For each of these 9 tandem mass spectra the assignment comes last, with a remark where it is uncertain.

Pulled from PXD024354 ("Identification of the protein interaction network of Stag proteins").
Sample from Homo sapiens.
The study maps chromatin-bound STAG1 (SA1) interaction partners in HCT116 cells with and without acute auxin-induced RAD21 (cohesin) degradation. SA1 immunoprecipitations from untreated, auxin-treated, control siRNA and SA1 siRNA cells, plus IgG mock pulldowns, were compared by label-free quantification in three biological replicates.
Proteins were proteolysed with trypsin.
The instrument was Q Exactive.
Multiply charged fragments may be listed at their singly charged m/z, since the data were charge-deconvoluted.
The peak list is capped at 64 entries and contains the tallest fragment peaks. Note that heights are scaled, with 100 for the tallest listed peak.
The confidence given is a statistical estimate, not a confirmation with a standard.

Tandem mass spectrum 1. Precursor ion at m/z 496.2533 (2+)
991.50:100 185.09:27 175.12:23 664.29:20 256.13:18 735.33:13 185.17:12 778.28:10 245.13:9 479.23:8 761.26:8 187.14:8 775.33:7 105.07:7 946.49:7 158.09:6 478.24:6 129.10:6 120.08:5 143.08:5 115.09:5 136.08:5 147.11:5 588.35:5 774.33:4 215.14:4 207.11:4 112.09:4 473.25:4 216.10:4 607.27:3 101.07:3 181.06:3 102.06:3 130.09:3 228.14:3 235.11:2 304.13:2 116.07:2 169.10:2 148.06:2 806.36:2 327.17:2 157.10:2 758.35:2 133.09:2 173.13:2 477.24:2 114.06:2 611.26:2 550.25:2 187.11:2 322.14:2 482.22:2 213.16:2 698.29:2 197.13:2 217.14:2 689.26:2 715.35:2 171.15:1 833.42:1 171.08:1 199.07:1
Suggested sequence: unidentified

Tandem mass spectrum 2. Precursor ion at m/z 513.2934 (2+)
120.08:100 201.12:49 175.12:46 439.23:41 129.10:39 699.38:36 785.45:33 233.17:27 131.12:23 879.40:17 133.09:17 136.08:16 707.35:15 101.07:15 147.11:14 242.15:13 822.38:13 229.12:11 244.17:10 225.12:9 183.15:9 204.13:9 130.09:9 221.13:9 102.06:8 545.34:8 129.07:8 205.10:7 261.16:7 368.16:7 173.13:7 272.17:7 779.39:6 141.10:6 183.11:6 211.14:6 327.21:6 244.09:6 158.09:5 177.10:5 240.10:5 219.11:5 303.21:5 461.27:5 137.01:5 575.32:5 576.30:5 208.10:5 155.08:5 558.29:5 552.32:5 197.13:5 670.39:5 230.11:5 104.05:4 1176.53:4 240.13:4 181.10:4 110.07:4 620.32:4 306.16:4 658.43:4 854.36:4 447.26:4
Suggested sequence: [-17.0265]-QQQIEIKR
Estimated probability: 30%
Matched peaks: 101.07 imm(Q) | 102.06 imm(E) | 158.09 y1-17 | 175.12 y1 | 240.10 b2 | 303.21 y2 | 368.16 b3 | 545.34 y4 | 658.43 y5

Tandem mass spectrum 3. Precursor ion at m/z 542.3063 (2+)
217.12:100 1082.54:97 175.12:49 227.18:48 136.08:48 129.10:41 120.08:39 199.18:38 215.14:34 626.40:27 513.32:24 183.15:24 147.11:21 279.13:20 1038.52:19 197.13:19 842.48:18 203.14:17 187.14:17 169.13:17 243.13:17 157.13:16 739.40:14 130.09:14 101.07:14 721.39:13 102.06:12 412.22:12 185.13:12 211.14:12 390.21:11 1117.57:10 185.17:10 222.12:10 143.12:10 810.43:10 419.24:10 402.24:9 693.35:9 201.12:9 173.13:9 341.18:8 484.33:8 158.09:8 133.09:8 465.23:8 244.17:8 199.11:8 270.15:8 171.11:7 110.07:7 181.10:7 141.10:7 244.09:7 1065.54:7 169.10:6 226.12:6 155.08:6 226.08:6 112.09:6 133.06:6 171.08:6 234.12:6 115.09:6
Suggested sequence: KPDIDITGPK
Estimated probability: 50%
Matched peaks: 129.10 y1-18 | 130.09 y1-17 | 147.11 y1 | 244.17 y2 | 341.18 b3 | 402.24 y4 | 412.22 b8-17^2

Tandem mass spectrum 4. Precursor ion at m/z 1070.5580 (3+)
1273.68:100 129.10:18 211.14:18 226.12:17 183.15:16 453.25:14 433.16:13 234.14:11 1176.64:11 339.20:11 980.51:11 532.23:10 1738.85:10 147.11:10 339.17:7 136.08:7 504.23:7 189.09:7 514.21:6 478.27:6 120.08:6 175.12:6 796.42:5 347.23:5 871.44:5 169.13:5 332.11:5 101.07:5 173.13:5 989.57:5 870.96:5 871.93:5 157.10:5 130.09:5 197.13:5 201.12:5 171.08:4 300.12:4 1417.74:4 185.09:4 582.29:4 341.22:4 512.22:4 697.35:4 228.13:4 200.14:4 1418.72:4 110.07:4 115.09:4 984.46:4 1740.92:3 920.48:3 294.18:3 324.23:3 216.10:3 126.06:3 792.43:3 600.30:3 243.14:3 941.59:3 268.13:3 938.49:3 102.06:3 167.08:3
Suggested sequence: TSEDVPQINPSTSLPLIGSPPVTSSQVMLSK
Estimated probability: 90%
Matched peaks: 101.07 imm(Q) | 102.06 imm(E) | 129.10 y1-18 | 130.09 y1-17 | 147.11 y1 | 157.10 int PS-28 | 167.08 int PS-18 | 169.13 int VP-28 | 171.08 b2-18 | 173.13 int SL-28 | 183.15 int LP-28 | 185.09 int PS | 189.09 b2 | 197.13 int VP | 200.14 int IN-28 | 201.12 int SL | 211.14 int LP | 216.10 int SQ | 226.12 int PQ | 228.13 int IN | 234.14 y2 | 294.18 int PPV | 300.12 b3-18 | 324.23 int LPL | 332.11 int SED | 339.17 int GSPP | 339.20 int PQI | 347.23 y3 | 433.16 b4 | 453.25 int PQIN | 478.27 y4 | 504.23 a5 | 514.21 b5-18 | 532.23 b5 | 600.30 int PVTSSQ | 792.43 y7 | 980.51 y9 | 984.46 b9 | 1176.64 y11 | 1273.68 y12 | 1417.74 y14

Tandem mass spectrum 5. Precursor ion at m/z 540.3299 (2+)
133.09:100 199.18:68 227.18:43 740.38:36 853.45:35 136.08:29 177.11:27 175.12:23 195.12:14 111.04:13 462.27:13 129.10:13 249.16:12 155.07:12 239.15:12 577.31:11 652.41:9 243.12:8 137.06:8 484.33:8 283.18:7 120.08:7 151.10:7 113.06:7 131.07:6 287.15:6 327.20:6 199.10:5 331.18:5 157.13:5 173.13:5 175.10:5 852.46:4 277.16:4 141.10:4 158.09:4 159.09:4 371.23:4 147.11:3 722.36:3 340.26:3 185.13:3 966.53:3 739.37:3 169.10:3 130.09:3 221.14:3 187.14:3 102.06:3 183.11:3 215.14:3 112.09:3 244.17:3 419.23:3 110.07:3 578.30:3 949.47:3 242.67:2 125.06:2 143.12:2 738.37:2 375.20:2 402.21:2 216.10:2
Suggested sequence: unassigned

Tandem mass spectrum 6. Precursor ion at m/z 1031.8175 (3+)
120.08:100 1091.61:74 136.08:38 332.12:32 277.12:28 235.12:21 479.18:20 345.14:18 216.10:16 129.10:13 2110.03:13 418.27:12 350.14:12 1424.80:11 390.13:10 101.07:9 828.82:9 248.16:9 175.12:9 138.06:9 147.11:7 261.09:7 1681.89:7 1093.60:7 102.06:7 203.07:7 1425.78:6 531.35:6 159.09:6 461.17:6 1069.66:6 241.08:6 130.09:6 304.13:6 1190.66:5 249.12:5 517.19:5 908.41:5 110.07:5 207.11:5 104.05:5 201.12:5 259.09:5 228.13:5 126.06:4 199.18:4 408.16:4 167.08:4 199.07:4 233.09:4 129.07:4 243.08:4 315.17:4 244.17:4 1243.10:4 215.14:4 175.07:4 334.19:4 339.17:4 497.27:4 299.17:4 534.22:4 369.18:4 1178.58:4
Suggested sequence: DSFEMEEVQSTEGEAPHVPATYQLGLTK
Estimated probability: 90%
Matched peaks: 101.07 imm(Q) | 102.06 imm(E) | 104.05 imm(M) | 110.07 imm(H) | 120.08 imm(F) | 129.10 y1-18 | 130.09 y1-17 | 136.08 imm(Y) | 147.11 y1 | 175.07 a2 | 201.12 y4-17^2 | 203.07 b2 | 215.14 int LT | 216.10 int QS | 228.13 int VQ | 233.09 int EM-28 | 235.12 int PH | 241.08 int EE-18 | 243.08 int EM-18 | 248.16 y2 | 249.12 int FE-28 | 259.09 int EE | 261.09 int EM | 277.12 int FE | 299.17 int QLG | 315.17 int VQS | 332.12 b3-18 | 334.19 int PHV | 350.14 b3 | 390.13 int EME | 408.16 int FEM | 418.27 y4 | 461.17 b4-18 | 479.18 b4 | 531.35 y5 | 1091.61 y10 | 1424.80 y13 | 1681.89 y16 | 2110.03 y20-17

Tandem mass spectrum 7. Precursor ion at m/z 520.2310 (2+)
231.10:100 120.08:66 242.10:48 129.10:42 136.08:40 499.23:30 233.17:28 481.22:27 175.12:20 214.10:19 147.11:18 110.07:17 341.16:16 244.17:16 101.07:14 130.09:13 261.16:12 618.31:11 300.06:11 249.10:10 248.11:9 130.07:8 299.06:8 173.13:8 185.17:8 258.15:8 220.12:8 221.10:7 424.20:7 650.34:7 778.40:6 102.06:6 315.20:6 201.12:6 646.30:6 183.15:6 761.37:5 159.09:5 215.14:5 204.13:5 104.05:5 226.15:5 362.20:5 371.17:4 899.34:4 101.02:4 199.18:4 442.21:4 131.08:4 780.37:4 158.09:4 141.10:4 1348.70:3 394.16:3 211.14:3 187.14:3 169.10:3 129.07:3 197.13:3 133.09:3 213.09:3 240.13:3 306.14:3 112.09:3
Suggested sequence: none found

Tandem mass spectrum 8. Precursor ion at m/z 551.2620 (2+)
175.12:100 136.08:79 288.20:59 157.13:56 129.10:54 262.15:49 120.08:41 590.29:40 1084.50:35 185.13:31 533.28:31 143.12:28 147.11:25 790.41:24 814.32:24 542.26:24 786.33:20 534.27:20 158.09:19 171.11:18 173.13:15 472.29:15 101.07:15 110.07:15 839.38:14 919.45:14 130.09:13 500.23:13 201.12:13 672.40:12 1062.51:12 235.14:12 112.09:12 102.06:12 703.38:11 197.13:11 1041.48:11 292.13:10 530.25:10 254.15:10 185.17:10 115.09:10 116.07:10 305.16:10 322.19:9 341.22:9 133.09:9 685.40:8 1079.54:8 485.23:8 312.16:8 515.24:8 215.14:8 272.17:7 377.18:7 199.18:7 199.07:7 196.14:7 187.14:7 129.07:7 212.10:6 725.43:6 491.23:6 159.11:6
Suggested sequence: unknown

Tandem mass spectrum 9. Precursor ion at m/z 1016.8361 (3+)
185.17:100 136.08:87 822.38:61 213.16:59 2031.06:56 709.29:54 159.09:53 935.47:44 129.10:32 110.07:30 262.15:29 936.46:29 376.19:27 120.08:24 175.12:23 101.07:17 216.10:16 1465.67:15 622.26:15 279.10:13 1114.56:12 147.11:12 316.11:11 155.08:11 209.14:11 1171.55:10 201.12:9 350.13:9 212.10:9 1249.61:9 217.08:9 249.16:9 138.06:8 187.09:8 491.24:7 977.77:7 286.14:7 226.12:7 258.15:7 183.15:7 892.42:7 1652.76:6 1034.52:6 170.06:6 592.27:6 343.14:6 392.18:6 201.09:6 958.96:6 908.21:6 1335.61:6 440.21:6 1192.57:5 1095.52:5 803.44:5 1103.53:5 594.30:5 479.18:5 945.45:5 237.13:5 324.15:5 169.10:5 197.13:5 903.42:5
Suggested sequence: VLYDAEISQIHQSVTDTNVILSMDNSR
Estimated probability: 90%
Matched peaks: 101.07 imm(Q) | 110.07 imm(H) | 136.08 imm(Y) | 175.12 y1 | 185.17 a2 | 201.09 int AE | 201.12 int IS | 213.16 b2 | 216.10 int SQ | 217.08 int TD | 262.15 y2 | 279.10 int YD | 316.11 int DAE | 350.13 int YDA | 376.19 y3 | 392.18 int LYD | 479.18 int YDAE | 622.26 y5 | 709.29 y6 | 822.38 y7 | 935.47 y8 | 958.96 y17^2 | 1034.52 y9 | 1114.56 b10-18 | 1249.61 y11